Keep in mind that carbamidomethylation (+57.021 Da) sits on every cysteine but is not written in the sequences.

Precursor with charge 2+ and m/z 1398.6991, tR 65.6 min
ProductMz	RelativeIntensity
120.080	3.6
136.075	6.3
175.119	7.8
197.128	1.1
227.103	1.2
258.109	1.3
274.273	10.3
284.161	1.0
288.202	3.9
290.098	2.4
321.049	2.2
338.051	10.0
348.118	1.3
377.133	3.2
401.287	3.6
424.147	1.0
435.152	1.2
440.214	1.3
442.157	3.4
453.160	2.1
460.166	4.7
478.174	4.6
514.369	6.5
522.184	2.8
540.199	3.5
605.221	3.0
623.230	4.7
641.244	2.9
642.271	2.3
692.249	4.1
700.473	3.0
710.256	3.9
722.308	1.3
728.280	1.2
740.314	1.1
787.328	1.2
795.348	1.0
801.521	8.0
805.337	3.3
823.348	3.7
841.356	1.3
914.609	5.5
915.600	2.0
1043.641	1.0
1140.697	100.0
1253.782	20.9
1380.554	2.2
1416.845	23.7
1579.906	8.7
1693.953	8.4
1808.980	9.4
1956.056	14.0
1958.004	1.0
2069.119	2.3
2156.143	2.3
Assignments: {"175.12": "y1 +R", "288.20": "y2 +L", "401.29": "y3 +L", "514.37": "y4 +L", "700.47": "y6 +SV", "801.52": "y7 +T", "914.61": "y8 +I", "1043.64": "y9 +E", "1140.70": "y10 +P", "1253.78": "y11 +I", "1416.85": "y12 +Y", "1579.91": "y13 +Y", "1693.95": "y14 +N", "1808.98": "y15 +D", "1956.06": "y16 +F", "2069.12": "y17 +I", "2156.14": "y18 +S", "478.17": "b5", "641.24": "b6 +Y", "728.28": "b7 +S", "841.36": "b8 +I", "1380.55": "b12", "258.11": "b3-H2O", "460.17": "b5-H2O", "623.23": "b6-H2O", "710.26": "b7-H2O", "823.35": "b8-H2O", "227.10": "PE internal", "290.10": "SSD internal", "377.13": "SSSD internal", "440.21": "YYI internal", "453.16": "SSDY internal", "120.08": "imm F", "136.08": "imm Y"}
Putative peptide: TSSSDYSIFDNYYIPEITSVLLLR (99%)
Chemical formula: C128H194N28O42; Theoretical neutral mass: 2795.3905 Da; Mass error: -2.5 ppm; Cleavages seen: 18 of 23; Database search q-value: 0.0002; Taxon: Homo sapiens; Precursor neutral mass: 2795.384 Da; Residues the ladder does not order: T1-D5, S19-V20

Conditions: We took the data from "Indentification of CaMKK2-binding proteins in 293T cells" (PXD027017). Origin (species): Homo sapiens. The peptides come from proteins digested with trypsin. MS2 spectra: HCD, acquired on Q Exactive.